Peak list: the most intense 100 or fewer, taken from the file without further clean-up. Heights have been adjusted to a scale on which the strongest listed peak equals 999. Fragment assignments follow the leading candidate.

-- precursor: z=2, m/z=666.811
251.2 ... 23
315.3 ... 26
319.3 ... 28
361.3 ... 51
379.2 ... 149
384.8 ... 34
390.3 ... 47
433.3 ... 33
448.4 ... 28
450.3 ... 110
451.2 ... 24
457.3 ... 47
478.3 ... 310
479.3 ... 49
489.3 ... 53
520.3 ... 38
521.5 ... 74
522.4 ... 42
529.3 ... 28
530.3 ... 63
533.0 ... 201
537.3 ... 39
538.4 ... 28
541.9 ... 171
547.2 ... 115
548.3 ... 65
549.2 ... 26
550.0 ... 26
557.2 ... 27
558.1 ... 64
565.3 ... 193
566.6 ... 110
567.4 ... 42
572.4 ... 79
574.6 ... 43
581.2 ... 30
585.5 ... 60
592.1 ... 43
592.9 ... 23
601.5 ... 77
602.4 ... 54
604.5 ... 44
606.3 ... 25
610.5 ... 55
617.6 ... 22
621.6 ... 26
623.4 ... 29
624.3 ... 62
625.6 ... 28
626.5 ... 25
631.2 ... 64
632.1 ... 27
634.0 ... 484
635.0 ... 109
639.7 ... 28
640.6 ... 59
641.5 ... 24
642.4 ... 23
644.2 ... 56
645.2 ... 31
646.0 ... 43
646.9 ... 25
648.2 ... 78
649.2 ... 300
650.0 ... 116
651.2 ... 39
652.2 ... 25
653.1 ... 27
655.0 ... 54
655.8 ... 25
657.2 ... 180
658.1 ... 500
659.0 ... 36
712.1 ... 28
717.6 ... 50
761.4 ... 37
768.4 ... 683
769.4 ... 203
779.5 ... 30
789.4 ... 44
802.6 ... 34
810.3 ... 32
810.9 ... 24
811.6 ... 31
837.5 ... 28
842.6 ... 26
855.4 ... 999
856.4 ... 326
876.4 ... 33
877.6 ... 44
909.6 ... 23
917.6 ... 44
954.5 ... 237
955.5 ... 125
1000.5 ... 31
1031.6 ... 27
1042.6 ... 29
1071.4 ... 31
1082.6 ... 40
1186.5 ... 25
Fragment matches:
457.3	y3
572.4	y4
768.4	y6
855.4	y7
954.5	y8
1082.6	y9
541.9	y9^2+
379.2	b3
478.3	b4
565.3	b5
761.4	b7
876.4	b8
1186.5	b10
533.0	y9-H2O^2+
547.2	b5-H2O
450.3	a4
658.1	parent-H2O^2+
479.3	b4 isotope
769.4	y6 isotope
856.4	y7 isotope
955.5	y8 isotope
Candidate: YSQVSPVDM[+15.9949]YK
Match confidence: high
Elemental formula: C59H89N13O20S
Calculated mass: 1331.6068 Da
Intensity explained: 53%
Bond coverage: 7 of 10
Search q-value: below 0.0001
Measured neutral mass: 1331.607 Da
Residues the ladder does not order: Y1-S2, P6-V7, M9-Y10

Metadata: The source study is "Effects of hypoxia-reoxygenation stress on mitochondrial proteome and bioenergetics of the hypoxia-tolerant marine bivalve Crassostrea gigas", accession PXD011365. The sample was taken from Magallana gigas. Conditions of this sample: material: gill mitochondria; extract: phosphoprotein-enriched mitochondrial proteins. The proteins were cleaved with trypsin. Fragment m/z values are accurate only to about 0.5.